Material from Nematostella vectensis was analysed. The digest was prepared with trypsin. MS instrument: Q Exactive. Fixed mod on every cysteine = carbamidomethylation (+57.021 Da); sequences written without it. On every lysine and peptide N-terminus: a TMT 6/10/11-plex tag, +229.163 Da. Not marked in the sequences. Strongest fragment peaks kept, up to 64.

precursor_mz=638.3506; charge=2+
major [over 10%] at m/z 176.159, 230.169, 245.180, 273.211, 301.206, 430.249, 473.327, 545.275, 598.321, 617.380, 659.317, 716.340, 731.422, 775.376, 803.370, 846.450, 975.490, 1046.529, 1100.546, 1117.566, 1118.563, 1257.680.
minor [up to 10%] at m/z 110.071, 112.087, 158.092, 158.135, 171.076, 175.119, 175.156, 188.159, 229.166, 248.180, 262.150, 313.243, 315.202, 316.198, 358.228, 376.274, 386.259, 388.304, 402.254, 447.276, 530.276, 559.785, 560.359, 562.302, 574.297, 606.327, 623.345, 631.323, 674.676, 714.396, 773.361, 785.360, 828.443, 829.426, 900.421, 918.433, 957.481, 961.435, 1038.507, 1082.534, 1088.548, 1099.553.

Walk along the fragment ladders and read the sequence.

The 2+ precursor at m/z 638.3506 corresponds to a neutral mass of 1274.687 Da.

y series, read from the C-terminus, beginning at water plus a proton (19.018):
y1 376.274: +357.256 = K(+229.16)
y2 473.327: +97.053 = P
y3 560.359: +87.032 = S
y4 617.380: +57.021 = G
y5 731.422: +114.042 = N
y6 846.450: +115.028 = D
y7 975.490: +129.040 = E
Last y ion to whole peptide (MH+): 300.20 = A with the terminal +229.16

b series | from N-terminus | start H+ (1.007):
b1 301.206: +300.199 = A with the terminal +229.16
b2 430.249: +129.043 = E
b3 545.275: +115.026 = D
b4 659.317: +114.042 = N
b5 716.340: +57.023 = G
b6 803.370: +87.030 = S
b7 900.421: +97.051 = P
What is left from the last b ion to MH+ less water: 357.26 = K(+229.16)

Calculated mass 1274.687 Da; matched peptide AEDNGSPK.

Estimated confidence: 99%
Fragment matches: {"376.27": "y1 +K", "473.33": "y2 +P", "560.36": "y3 +S", "617.38": "y4 +G", "731.42": "y5 +N", "846.45": "y6 +D", "975.49": "y7 +E", "301.21": "b1 +A", "430.25": "b2 +E", "545.28": "b3 +D", "659.32": "b4 +N", "716.34": "b5 +G", "803.37": "b6 +S", "900.42": "b7 +P", "714.40": "y5-NH3", "828.44": "y6-H2O", "829.43": "y6-NH3", "957.48": "y7-H2O", "785.36": "b6-H2O", "273.21": "a1", "402.25": "a2", "631.32": "a4", "775.38": "a6", "230.17": "tag ion"}